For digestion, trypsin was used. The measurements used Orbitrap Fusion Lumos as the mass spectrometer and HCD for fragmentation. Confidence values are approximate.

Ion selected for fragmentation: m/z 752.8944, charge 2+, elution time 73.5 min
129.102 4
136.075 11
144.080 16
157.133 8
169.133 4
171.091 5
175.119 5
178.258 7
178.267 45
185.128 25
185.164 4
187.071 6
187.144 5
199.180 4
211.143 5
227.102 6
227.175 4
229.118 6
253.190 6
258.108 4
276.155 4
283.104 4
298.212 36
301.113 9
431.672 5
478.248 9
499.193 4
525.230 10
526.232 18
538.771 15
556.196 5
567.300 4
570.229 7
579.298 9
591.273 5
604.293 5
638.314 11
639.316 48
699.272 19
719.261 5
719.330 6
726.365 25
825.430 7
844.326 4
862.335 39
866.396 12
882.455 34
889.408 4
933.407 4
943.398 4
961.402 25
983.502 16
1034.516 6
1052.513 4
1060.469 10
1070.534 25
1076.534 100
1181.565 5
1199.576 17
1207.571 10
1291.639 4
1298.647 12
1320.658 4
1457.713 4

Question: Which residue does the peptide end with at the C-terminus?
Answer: Arginine (R)

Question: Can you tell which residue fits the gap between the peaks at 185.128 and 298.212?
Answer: Difference 113.084, in line with leucine or isoleucine (L/I) (residue mass 113.084).

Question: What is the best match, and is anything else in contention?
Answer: IALMPLFQAETDR
Confidence: 0.99

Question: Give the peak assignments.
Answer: y9 1076.534, b3 298.212, b2 185.128, y9^2 538.771, y7 866.396, y10 1207.571, a2 157.133, y6 719.330, y5 591.273, y1 175.119, y10^2 604.293, y11 1320.658

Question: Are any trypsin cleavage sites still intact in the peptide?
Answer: None present.